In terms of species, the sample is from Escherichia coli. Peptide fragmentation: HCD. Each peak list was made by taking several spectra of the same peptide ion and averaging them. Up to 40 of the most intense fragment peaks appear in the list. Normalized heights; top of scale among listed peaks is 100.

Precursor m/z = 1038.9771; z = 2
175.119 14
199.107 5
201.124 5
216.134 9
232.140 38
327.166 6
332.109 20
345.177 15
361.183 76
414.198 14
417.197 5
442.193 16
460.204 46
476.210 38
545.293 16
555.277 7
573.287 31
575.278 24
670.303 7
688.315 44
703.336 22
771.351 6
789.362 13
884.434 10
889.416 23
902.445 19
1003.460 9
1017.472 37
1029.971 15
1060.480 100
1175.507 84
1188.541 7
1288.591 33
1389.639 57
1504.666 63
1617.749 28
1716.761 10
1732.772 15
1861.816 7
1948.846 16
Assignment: KSEDIDTIDGNWQVDEGR
Confidence: confident, 99%
Chemical formula: C86H133N25O35; Intensity explained: 98%; Stretches of unproven order: none
Peak assignments:
ion	m/z
y1	175.119
b2-NH3	199.107
b2	216.134
y2	232.140
b3-H2O	327.166
internal SED	332.109
b3	345.177
y3	361.183
b4-H2O	442.193
b4	460.204
y4	476.210
a5	545.293
b5-H2O	555.277
b5	573.287
y5	575.278
b6-H2O	670.303
b6	688.315
y6	703.336
b7-H2O	771.351
b7	789.362
b8-H2O	884.434
y7	889.416
b8	902.445
y8	1003.460
b9	1017.472
parent-H2O²⁺	1029.971
y9	1060.480
y10	1175.507
b11	1188.541
y11	1288.591
y12	1389.639
y13	1504.666
y14	1617.749
b15	1716.761
y15	1732.772
y16	1861.816
y17	1948.846